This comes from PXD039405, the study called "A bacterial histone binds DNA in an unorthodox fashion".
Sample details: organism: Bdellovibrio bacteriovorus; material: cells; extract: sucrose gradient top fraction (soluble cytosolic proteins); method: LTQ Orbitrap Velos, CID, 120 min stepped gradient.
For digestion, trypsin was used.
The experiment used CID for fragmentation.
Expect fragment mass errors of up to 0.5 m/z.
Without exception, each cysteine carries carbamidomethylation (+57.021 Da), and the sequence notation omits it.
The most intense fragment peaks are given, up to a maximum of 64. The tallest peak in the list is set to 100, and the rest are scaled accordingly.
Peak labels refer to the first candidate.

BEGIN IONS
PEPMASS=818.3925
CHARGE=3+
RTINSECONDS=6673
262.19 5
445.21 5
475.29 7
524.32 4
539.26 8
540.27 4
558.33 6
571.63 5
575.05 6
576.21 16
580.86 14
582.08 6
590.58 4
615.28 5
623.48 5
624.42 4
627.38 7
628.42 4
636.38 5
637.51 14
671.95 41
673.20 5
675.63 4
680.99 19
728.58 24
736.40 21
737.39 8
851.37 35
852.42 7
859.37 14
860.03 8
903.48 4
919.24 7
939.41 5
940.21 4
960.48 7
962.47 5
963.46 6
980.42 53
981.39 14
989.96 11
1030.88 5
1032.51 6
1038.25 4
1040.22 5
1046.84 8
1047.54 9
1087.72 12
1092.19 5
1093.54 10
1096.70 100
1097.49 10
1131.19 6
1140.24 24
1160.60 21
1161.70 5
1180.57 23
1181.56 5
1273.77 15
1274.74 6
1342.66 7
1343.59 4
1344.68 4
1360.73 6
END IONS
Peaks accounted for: y2 +SR at 262.19; y4 +NV at 475.29; y5 +T at 576.21; y6 +C at 736.40; y7 +D at 851.37; y8 +E at 980.42; y9 +I at 1093.54; y10 +S at 1180.57; b7 at 903.48; b8 +E at 1032.51; b10 +GA at 1160.60; b10++ at 580.86; b11 +I at 1273.77; b11++ at 637.51; b12 +S at 1360.73; b12++ at 680.99; b15++ +IED at 859.37; b16++ +C at 939.41; b17++ +T at 989.96; b19++ +NV at 1096.70; b20++ +S at 1140.24; y5-H2O at 558.33; y8-H2O at 962.47; y8-NH3 at 963.46; b5-H2O at 627.38; b12-H2O at 1342.66; b12-H2O++ at 671.95; b13-H2O++ at 728.58; b19-H2O++ at 1087.72; y7 M+1 at 852.42; y8 M+1 at 981.39; b10 M+1 at 1161.70; y10 M+1 at 1181.56; b11 M+1 at 1274.74; b12-H2O M+1 at 1343.59
Best match: LFIDREEEGAISIEDCTNVSR - 99%
Modifications: only the fixed ones
Theoretical neutral mass: 2452.1540 Da
Share of listed intensity explained: 78%
Protein: Ribosome maturation factor RimP (rimP, Q6MMS8)
Organism: Bdellovibrio bacteriovorus